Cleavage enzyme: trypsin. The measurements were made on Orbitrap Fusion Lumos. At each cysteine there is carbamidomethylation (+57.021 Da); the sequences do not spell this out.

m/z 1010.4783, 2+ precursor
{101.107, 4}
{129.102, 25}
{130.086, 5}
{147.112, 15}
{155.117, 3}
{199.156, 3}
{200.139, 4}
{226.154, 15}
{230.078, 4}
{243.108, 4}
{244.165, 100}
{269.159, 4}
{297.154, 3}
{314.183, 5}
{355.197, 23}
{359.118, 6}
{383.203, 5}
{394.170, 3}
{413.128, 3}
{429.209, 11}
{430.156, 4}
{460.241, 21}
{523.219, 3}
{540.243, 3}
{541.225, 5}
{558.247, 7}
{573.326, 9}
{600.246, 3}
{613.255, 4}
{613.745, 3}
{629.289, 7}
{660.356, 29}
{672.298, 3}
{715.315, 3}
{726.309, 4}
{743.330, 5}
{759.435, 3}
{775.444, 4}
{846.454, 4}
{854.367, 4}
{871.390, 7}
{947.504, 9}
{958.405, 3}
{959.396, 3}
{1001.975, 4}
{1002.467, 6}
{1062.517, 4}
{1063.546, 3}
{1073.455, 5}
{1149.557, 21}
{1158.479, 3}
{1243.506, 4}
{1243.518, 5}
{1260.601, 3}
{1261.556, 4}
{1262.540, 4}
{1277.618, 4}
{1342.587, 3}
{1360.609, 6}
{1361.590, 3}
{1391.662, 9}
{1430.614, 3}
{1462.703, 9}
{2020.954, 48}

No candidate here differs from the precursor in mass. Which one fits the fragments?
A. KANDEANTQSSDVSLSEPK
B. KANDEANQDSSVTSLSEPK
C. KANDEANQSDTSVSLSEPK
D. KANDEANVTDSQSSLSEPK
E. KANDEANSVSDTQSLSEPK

Choice C (KANDEANQSDTSVSLSEPK).

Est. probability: 99%
Interpreted peaks: 244.165 = y2, 660.356 = y6, 129.102 = y1-H2O, 355.197 = y3-H2O, 1149.557 = y11, 460.241 = y4, 226.154 = y2-H2O, 147.112 = y1, 429.209 = b4, 1391.662 = y13, 947.504 = y9, 573.326 = y5, 1462.703 = y14, 629.289 = b6, 871.390 = b8, 558.247 = b5, 1360.609 = b13, 359.118 = NDE internal, 1243.518 = b12-H2O, 743.330 = b7, 130.086 = y1-NH3, 314.183 = b3, 541.225 = b5-NH3, 1073.455 = b10, 1062.517 = y10, 846.454 = y8, 1001.975 = precursor-NH3 2+, 1277.618 = y12, 726.309 = b7-NH3, 430.156 = ANDE internal, 230.078 = ND internal, 200.139 = b2, 854.367 = b8-NH3, 101.107 = a1, 243.108 = NQ internal, 1430.614 = b14-NH3, 297.154 = b3-NH3, 540.243 = b5-H2O, 715.315 = b14-H2O 2+, 1260.601 = y12-NH3, 1342.587 = b13-H2O